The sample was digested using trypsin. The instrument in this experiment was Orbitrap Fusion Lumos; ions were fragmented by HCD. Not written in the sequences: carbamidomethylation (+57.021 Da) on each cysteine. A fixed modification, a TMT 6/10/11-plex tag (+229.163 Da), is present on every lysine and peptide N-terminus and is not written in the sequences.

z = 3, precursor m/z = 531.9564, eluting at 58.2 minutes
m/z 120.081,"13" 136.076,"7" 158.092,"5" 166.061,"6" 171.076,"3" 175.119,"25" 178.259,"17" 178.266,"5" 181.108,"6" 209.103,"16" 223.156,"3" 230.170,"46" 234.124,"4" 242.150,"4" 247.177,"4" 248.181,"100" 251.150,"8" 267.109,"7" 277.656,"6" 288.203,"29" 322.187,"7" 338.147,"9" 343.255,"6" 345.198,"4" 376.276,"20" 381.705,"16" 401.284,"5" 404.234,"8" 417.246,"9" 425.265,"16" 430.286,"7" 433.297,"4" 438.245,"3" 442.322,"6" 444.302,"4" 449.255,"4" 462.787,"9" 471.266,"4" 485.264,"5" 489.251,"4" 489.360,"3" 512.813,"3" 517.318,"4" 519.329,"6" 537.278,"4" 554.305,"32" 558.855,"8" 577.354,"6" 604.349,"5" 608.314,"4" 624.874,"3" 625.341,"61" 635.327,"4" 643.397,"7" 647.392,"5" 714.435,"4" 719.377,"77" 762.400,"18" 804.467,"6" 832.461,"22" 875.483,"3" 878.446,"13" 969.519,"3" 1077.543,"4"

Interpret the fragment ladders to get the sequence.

The 3+ precursor at m/z 531.9564 corresponds to a neutral mass of 1592.847 Da.

Take water plus a proton (19.018) as the start and read the y series from the C-terminus:
y1 175.119: +156.101 = R
y2 288.203: +113.084 = L/I
y3 417.246: +129.043 = E
y4 554.305: +137.059 = H
y5 625.341: +71.036 = A
y6 762.400: +137.059 = H
y7 875.483: +113.083 = L/I
y9 1077.543: +202.060 = possibly A + M, or D + S
Subtracting the last y ion from MH+: 516.31 = possibly M + R, after taking off the terminal +229.16

Reading from the N-terminal end, the b series starts at a proton (1.007):
b2 404.234: +403.227 = possibly S + S, after taking off the terminal +229.16
b3 517.318: +113.084 = L/I
b4 604.349: +87.031 = S
b5 719.377: +115.028 = D
b6 832.461: +113.084 = L/I
b7 969.519: +137.058 = H

Result: <403.227>LSDLHAHELR, incomplete where a mass is shown. Read L as L or I.

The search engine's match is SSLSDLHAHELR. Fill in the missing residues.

403.227 = (+229.16)-SS (calculated 403.227)
The whole peptide comes to 1592.847 Da, against 1592.847 measured.

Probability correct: 99%
Interpreted peaks: 175.12: y1; 288.20: y2; 417.25: y3; 554.31: y4; 277.66: y4^2; 625.34: y5; 762.40: y6; 381.71: y6^2; 875.48: y7; 438.25: y7^2; 1077.54: y9; 404.23: b2; 517.32: b3; 604.35: b4; 719.38: b5; 832.46: b6; 969.52: b7; 485.26: b7^2; 158.09: y1-NH3; 537.28: y4-NH3; 608.31: y5-NH3; 804.47: a6; 181.11: int HA-CO; 209.10: int HA; 223.16: int LH-CO; 251.15: int LH; 267.11: int HE; 322.19: int LHA; 338.15: int AHE; 230.17: tag ion